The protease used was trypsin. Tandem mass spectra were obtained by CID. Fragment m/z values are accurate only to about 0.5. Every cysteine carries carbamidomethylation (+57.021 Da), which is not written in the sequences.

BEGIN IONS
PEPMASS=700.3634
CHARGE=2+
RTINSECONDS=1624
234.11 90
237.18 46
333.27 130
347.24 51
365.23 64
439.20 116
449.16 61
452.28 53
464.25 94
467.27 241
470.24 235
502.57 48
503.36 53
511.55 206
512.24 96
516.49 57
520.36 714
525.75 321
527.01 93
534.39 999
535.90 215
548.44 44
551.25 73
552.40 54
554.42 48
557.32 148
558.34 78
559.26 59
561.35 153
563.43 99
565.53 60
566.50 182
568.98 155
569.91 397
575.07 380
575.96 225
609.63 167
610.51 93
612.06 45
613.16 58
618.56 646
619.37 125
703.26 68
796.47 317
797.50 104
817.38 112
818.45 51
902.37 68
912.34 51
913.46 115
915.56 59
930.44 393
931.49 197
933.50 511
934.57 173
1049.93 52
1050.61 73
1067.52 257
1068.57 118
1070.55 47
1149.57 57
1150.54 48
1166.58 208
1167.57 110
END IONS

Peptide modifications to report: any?
No, nothing to report.

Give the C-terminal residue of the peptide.
Lysine, i.e. K.

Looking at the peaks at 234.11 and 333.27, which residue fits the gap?
The distance between the peaks is 99.16, which fits the residue mass of valine (V), 99.07.

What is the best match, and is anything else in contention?
* GASNHHVNLHVSK (confident)

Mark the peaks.
234.11 y2
333.27 y3
439.20 a5
449.16 b5-H2O
452.28 y4-H2O
467.27 b5 or y8^2
470.24 y4
527.01 y9-H2O^2
534.39 b10^2
535.90 y9^2
703.26 b7
796.47 y7
797.50 y7 isotope
817.38 b8
818.45 b8 isotope
902.37 a9
913.46 b9-NH3
915.56 y8-H2O
930.44 b9
931.49 b9 isotope
933.50 y8
934.57 y8 isotope
1050.61 b10-NH3
1067.52 b10
1068.57 b10 isotope
1070.55 y9
1149.57 b11-NH3
1150.54 b11-NH3 isotope
1166.58 b11